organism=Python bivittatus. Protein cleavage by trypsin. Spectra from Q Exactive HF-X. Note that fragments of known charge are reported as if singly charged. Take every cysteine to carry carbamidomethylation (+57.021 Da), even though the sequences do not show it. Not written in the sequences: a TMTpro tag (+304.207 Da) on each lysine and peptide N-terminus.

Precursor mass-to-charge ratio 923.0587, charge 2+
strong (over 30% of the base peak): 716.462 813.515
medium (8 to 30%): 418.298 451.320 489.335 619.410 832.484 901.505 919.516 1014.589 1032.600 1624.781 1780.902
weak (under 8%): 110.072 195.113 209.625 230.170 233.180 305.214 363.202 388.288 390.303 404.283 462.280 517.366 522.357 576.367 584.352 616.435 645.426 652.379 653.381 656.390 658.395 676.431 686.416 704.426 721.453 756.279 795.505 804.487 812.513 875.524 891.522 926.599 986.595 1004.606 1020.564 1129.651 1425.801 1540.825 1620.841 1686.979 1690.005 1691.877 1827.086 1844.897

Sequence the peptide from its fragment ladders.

Taking the precursor at m/z 923.0587 with its charge of 2+, we get a neutral mass of 1844.103 Da.

y ladder, read from the C-terminal end, beginning with water plus a proton (19.018):
y1 451.320: +432.302 = K(+304.21)
y2 522.357: +71.037 = A
y3 619.410: +97.053 = P
y4 716.462: +97.052 = P
y5 813.515: +97.053 = P
y6 926.599: +113.084 = L/I
Intact peptide (MH+) less the final y ion: 918.51 = unidentified residues

b series, N-terminal residue first, counted from a proton (1.007):
b1 418.298: +417.291 = L/I with the terminal +304.21
b2 489.335: +71.037 = A
b3 576.367: +87.032 = S
b4 704.426: +128.059 = Q
b5 832.484: +128.058 = Q
b6 919.516: +87.032 = S
b7 1032.600: +113.084 = L/I
b8 1129.651: +97.051 = P

Assigned peptide IASQQSIPPPAK, theoretical mass 1844.102 Da. The steps do not tell L from I, so the letters chosen there are not shown by the ladders.

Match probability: 0.99
Matched peaks: 813.515 y5, 716.462 y4, 919.516 b6, 1032.600 b7, 1014.589 b7-18, 619.410 y3, 901.505 b6-18, 418.298 b1, 832.484 b5, 451.320 y1, 489.335 b2, 1004.606 a7, 704.426 b4, 305.214 whole tag, 576.367 b3, 390.303 a1, 891.522 a6, 522.357 y2, 926.599 y6, 804.487 a5, 686.416 b4-18, 195.113 internal PP, 1129.651 b8, 676.431 a4, 363.202 internal PPPA